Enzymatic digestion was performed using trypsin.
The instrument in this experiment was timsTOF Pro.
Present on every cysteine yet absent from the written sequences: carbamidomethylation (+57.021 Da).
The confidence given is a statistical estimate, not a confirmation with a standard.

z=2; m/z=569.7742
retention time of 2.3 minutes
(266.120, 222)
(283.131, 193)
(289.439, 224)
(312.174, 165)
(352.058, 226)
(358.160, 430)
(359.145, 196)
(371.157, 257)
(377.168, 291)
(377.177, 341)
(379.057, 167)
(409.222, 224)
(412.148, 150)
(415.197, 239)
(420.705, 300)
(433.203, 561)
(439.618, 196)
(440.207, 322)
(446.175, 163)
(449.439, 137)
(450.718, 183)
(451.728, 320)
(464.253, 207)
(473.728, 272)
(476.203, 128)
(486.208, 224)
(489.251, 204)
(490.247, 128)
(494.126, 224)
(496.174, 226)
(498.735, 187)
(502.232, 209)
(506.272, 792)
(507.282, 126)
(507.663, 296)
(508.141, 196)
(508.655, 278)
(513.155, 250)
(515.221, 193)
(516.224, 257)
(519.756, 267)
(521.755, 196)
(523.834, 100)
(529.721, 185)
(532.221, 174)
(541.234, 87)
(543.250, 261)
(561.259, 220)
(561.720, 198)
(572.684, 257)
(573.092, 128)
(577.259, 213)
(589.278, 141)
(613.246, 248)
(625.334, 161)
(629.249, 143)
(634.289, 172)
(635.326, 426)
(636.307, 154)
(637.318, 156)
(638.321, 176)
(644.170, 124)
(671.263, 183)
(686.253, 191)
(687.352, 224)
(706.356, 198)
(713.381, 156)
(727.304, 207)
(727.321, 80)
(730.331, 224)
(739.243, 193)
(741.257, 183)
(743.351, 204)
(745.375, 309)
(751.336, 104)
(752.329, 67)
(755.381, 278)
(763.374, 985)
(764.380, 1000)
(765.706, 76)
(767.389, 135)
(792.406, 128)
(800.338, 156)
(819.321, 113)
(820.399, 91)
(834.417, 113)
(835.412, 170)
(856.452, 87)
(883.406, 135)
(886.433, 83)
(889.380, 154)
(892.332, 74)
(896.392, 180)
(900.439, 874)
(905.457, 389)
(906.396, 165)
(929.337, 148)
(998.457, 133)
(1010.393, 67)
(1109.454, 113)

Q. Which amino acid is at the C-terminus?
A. Arginine, written R.

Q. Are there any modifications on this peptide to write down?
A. No, none to report.

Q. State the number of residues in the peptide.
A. Its length is 9 residues.

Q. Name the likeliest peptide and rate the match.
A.
#1 THHQEPPHR (99%)

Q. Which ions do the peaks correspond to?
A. y2 312.17, y3 409.22, y4 506.27, y5 635.33, y6 763.37, y7 900.44, y7²⁺ 450.72, b6 730.33, y4-NH3 489.25, y6-H2O 745.38, y7-NH3 883.41, b3-H2O 358.16, b4-H2O 486.21, parent-NH3²⁺ 561.26

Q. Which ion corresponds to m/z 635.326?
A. The peak at m/z 635.326 is the ion y5, which here means the last 5 residues (EPPHR), charge 1+.

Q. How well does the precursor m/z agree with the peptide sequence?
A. That is an error of -7.8 ppm, since the calculated m/z is 569.7787.

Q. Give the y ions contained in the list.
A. y2, y3, y4, y5, y6 and y7.